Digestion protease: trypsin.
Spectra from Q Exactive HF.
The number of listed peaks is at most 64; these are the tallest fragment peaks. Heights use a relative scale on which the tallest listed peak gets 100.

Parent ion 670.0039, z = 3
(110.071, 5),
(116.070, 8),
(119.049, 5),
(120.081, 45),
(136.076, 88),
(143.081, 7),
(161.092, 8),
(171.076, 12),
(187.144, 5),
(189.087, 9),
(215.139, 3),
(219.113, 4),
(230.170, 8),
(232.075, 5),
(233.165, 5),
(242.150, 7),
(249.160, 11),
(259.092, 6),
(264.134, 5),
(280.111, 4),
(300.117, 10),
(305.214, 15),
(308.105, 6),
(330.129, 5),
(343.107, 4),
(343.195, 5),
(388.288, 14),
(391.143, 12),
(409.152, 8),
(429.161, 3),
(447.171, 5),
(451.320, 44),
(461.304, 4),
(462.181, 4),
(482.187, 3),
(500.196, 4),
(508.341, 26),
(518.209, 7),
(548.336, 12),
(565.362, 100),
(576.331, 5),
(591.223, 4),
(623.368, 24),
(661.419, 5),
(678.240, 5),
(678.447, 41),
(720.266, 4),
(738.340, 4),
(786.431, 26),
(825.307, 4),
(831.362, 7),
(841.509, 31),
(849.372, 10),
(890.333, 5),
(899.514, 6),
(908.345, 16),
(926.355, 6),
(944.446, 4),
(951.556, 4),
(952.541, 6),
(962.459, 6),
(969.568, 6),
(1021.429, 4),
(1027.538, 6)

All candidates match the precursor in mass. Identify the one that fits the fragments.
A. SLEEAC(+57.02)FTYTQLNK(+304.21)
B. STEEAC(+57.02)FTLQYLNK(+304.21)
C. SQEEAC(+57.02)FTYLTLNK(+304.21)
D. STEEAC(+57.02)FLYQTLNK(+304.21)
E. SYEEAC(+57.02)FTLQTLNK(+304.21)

The answer is B, STEEAC(+57.02)FTLQYLNK(+304.21). The matched b and y ions number 3 for A, 11 for B, 3 for C, 8 for D and 3 for E.

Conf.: high
Fragment ions:
- Imm-F, 120.081
- Imm-Y, 136.076
- a2, 161.092
- b2-H2O, 171.076
- int. TL-CO, 187.144
- b2, 189.087
- int. TL, 215.139
- int. AC(+57.02), 232.075
- int. LQ, 242.150
- int. EE, 259.092
- int. C(+57.02)F-CO, 280.111
- b3-H2O, 300.117
- whole tag, 305.214
- int. C(+57.02)F, 308.105
- int. EEA, 330.129
- int. TLQ, 343.195
- int. C(+57.02)FT-H2O, 391.143
- int. C(+57.02)FT, 409.152
- b4-H2O, 429.161
- b4, 447.171
- y1, 451.320
- b5-H2O, 500.196
- b5, 518.209
- y2-NH3, 548.336
- y2, 565.362
- y3-NH3, 661.419
- b6, 678.240
- y3, 678.447
- b7, 825.307
- y4, 841.509
- b8-H2O, 908.345
- b8, 926.355
- y5-NH3, 952.541
- y5, 969.568
- b9-H2O, 1021.429